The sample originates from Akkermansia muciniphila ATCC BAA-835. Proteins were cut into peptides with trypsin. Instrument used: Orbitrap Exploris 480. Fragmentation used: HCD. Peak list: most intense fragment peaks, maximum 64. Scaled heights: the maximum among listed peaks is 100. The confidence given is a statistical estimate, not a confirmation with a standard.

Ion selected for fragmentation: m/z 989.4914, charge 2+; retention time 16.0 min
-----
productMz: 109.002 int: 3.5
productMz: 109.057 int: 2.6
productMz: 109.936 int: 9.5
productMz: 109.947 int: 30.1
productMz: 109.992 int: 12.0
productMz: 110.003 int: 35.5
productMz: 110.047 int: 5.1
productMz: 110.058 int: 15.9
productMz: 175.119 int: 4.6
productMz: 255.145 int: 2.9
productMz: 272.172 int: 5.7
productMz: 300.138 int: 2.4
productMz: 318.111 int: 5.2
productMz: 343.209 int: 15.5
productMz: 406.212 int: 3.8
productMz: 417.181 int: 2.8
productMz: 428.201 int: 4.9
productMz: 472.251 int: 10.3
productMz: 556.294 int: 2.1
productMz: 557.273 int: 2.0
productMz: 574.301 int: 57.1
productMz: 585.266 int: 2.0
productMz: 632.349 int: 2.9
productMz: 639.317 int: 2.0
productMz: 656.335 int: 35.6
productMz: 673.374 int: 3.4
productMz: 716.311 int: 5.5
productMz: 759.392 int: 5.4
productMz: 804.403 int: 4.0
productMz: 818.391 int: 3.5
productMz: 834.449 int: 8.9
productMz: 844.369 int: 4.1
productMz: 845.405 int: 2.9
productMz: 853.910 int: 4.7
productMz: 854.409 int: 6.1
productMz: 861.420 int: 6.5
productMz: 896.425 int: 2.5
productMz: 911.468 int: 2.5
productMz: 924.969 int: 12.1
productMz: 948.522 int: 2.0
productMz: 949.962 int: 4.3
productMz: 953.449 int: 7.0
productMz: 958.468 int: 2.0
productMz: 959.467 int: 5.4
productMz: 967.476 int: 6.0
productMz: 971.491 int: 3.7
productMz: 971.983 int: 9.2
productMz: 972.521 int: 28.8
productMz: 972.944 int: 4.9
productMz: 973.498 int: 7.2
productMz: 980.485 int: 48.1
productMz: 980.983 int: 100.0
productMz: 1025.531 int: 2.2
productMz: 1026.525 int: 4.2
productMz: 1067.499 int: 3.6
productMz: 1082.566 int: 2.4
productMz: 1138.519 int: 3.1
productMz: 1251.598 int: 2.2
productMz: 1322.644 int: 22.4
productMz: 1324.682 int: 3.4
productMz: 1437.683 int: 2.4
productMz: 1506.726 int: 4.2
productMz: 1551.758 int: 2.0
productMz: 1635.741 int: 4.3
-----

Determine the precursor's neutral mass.
It comes to 1976.968 Da, via (m/z − 1.00728) × 2.

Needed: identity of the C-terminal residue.
That is arginine (R).

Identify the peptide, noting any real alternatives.
1. EAARLDALANGHGTEEAPR, 99%

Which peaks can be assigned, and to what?
175.119	y1
272.172	y2
343.209	y3
472.251	y4
896.425	y8
953.449	y9
1067.499	y10
1138.519	y11
1251.598	y12
1322.644	y13
1437.683	y14
924.969	y18^2
656.335	b6
1025.531	b10
1082.566	b11
1506.726	b15
818.391	b16^2
853.910	b17^2
255.145	y2-NH3
639.317	b6-NH3
845.405	b17-NH3^2
980.485	precursor-H2O^2
980.983	precursor-NH3^2
854.409	b17^2 iso1

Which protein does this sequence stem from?
oligopeptidase A (Amuc_2167, B2UPU6), residues 197 to 215.

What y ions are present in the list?
y1, y2, y3, y4, y8, y9, y10, y11, y12, y13, y14 and y18.

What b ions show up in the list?
b6, b10, b11, b15, b16 and b17.

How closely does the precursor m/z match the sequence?
The calculated m/z equals 989.4905; accordingly, the error equals +0.9 ppm.